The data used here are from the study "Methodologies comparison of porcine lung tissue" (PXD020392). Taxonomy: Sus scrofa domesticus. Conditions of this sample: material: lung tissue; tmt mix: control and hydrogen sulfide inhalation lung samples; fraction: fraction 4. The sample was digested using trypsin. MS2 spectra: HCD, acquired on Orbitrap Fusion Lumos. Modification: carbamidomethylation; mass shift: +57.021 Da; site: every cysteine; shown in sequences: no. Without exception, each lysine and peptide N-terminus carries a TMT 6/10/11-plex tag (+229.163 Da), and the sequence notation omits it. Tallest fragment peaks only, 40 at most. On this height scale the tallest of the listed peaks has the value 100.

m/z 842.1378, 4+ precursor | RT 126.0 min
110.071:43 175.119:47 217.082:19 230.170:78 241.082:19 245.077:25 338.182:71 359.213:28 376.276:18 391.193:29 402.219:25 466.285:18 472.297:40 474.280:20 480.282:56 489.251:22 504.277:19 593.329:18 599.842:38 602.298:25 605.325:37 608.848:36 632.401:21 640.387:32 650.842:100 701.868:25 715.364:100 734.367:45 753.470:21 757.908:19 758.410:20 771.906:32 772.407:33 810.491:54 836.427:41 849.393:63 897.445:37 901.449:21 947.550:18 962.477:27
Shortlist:
  GDAEKPEDELEEEDDDELDETLSER, 99%
Chemical formula: C132[13C]8H219N31[15N]2O62 | Theoretical neutral mass: 3364.5207 Da | Cleavages seen: 15 of 24 | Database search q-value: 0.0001 | Observed mass: 3364.522 Da
Assignments:
110.071 43 unknown
175.119 47 y1+
217.082 19 int SE
230.170 78 cleaved tag
241.082 19 unknown
245.077 25 int ED
338.182 71 unknown
359.213 28 unknown
376.276 18 unknown
391.193 29 y3+
402.219 25 b2+
466.285 18 unknown
472.297 40 unknown
474.280 20 unknown
480.282 56 b5++
489.251 22 unknown
504.277 19 y4+
593.329 18 b7++
599.842 38 unknown
602.298 25 b4+
605.325 37 y5+
608.848 36 unknown
632.401 21 unknown
640.387 32 unknown
650.842 100 b8++
701.868 25 unknown
715.364 100 b9++
734.367 45 y6+
753.470 21 unknown
757.908 19 unknown
758.410 20 unknown
771.906 32 b10++
772.407 33 b10++ isotope
810.491 54 unknown
836.427 41 b11++
849.393 63 y7+
897.445 37 unknown
901.449 21 unknown
947.550 18 unknown
962.477 27 y8+
Further peaks fit a co-eluting peptide: ELPALGHPATPPHAPLPGPTASEPLAYDYR, 4+, precursor 841.94. Ions: y2+ 338.18, b2+ 472.30, b4+ 640.39, b5+ 753.47, b6+ 810.49, y7+ 897.45, b7+ 947.55